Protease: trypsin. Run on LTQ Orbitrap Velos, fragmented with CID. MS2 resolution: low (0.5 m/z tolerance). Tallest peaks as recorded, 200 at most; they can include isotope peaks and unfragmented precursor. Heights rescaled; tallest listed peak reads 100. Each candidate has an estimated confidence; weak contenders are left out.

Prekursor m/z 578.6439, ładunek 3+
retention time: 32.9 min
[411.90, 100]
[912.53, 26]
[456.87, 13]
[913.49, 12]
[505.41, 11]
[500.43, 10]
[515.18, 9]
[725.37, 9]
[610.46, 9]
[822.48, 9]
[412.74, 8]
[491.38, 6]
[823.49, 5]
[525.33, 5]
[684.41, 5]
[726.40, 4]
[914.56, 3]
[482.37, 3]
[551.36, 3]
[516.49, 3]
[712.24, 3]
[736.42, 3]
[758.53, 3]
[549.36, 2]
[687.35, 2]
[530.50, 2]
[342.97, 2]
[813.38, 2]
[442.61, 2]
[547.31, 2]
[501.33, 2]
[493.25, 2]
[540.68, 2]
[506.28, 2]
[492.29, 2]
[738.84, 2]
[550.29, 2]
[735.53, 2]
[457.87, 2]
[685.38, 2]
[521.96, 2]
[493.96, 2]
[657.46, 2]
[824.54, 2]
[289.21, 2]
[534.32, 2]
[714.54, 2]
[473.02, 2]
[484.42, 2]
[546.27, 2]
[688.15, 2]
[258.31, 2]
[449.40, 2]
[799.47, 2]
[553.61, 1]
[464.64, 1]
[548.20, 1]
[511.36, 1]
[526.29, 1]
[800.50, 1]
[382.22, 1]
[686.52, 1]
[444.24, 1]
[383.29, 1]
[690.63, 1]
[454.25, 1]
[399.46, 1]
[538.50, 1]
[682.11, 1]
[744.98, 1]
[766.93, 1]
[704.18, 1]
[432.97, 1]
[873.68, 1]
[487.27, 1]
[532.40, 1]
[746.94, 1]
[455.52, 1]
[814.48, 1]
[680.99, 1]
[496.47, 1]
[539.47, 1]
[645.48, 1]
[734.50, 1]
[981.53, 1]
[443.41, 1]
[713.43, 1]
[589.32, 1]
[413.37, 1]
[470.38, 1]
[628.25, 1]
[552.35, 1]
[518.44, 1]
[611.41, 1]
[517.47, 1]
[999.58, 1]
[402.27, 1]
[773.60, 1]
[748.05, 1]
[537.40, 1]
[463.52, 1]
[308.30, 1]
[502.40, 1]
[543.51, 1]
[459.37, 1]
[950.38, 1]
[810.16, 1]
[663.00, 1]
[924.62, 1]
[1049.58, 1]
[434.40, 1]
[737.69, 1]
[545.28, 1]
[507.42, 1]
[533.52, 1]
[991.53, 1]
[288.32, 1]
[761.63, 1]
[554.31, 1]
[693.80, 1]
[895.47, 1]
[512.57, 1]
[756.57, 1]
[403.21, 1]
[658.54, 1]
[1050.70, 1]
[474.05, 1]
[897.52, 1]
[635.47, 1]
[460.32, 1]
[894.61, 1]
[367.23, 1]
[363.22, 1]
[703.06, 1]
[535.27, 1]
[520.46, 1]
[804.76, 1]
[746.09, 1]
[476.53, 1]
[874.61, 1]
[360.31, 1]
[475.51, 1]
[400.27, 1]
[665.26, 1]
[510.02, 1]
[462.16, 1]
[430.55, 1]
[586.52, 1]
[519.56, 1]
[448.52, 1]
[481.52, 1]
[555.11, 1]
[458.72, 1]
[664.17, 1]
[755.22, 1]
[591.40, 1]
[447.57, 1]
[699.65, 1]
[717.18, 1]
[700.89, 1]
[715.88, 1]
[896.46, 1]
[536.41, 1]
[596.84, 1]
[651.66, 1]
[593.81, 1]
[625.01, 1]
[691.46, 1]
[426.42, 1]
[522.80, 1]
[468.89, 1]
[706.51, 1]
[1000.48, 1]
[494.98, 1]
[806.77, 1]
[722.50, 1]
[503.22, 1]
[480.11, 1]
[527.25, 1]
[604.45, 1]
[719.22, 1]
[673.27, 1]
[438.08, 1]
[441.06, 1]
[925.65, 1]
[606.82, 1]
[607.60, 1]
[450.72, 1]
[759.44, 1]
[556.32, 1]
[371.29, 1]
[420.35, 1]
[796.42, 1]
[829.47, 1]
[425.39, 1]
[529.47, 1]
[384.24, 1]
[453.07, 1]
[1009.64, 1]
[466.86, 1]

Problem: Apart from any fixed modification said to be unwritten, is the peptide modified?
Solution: No.

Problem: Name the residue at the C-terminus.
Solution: Arginine, R.

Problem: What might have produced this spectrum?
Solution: STVRPEEIPPIPENR
P(correct): 99%

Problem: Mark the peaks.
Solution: y7++ at 411.90, b8 at 912.53, b8++ at 456.87, b8 isotope at 913.49, b9++ at 505.41, y4 at 515.18, y6 at 725.37, b11++ at 610.46, y7 at 822.48, y7 isotope at 823.49, y6 isotope at 726.40